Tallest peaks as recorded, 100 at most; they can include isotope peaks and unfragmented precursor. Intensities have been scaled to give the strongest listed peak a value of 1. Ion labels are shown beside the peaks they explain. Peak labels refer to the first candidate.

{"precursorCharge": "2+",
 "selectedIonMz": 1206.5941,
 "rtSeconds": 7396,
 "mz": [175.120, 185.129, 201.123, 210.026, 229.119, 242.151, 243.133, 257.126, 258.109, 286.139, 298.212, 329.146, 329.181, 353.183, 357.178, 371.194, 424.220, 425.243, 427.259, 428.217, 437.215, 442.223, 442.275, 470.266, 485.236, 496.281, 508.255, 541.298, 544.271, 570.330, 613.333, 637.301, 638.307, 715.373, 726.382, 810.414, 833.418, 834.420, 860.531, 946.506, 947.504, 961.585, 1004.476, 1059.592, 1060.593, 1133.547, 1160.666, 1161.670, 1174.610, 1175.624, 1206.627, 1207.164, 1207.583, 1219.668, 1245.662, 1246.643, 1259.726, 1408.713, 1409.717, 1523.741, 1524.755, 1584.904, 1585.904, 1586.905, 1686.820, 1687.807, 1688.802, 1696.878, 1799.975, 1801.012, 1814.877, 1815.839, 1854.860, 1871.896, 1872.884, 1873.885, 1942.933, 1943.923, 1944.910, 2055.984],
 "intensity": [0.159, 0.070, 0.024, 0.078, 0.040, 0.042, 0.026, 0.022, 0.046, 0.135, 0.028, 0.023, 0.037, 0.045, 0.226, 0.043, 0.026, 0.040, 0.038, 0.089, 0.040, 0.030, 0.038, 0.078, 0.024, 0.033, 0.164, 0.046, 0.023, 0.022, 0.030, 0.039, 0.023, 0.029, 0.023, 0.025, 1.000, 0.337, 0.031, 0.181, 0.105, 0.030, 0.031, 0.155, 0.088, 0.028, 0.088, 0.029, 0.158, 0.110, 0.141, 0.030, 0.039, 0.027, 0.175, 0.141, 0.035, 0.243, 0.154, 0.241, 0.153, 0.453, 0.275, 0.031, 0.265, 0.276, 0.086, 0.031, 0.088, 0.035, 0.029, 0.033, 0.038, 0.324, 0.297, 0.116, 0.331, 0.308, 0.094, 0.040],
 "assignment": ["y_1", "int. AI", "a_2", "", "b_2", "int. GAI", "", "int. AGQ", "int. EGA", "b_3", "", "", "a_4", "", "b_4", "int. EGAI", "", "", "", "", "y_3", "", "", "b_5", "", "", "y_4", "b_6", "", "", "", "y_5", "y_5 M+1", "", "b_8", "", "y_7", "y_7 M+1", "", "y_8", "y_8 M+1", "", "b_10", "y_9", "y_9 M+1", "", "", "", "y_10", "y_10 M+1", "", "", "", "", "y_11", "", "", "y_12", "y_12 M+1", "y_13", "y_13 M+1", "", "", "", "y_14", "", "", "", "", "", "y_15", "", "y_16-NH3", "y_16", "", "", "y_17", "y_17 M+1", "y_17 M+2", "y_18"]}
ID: VEGAIAGQYDYADLLPVEAFDR (confident, 99%)
Modifications: none; Chemical formula: C109H162N26O36; Theoretical neutral mass: 2411.1645 Da; Matched intensity: 66%; Backbone bonds with an ion: 18 of 21; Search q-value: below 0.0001; Observed mass: 2411.174 Da; Order taken from the database: V1-E2, P16-V17, F20-D21

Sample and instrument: Protein cleavage by trypsin. For these measurements the instrument was Q Exactive.